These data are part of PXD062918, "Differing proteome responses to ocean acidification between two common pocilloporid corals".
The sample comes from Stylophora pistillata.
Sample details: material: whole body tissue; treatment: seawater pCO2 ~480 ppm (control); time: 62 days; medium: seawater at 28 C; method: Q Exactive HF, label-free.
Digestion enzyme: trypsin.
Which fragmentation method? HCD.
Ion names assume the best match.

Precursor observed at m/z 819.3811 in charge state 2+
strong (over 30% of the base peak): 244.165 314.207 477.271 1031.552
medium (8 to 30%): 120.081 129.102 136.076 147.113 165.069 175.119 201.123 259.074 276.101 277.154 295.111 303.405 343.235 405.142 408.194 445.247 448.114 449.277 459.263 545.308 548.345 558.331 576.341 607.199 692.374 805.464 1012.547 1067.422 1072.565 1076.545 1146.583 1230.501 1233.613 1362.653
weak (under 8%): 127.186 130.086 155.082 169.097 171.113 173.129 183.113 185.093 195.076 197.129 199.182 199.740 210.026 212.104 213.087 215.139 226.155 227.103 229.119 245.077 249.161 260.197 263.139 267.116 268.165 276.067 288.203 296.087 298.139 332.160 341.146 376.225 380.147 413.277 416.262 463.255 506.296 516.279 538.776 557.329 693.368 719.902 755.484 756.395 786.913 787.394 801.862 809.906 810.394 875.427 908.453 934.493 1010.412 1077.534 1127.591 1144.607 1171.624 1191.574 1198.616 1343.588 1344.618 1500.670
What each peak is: y1 +R = 175.12; y2 +L = 288.20; y3 +Q = 416.26; y4 +E = 545.31; y5 +F = 692.37; y6 +L = 805.46; y7 +E = 934.49; y8 +P = 1031.55; y8++ = 516.28; y9 +D = 1146.58; y10 +S = 1233.61; y11 +E = 1362.65; b2 +M[+15.9949]Q = 276.10; b3 +E = 405.14; b5 +SD = 607.20; b2-CH4SO = 212.10; b2-NH3 = 259.07; b3-CH4SO = 341.15; imm. F = 120.08
ID: M[+15.9949]QESDPELFEQLR (prob. 99%)
Modifications: oxidation on M1; Monoisotopic mass: 1636.7403 Da; Intensity explained: 32%; Bonds covered: 11 of 12; From protein: Small glutamine-rich tetratricopeptide repeat-containing protein beta (Sgtb, A0A2B4SFT7); Protein positions: 279-291; Observed mass: 1636.748 Da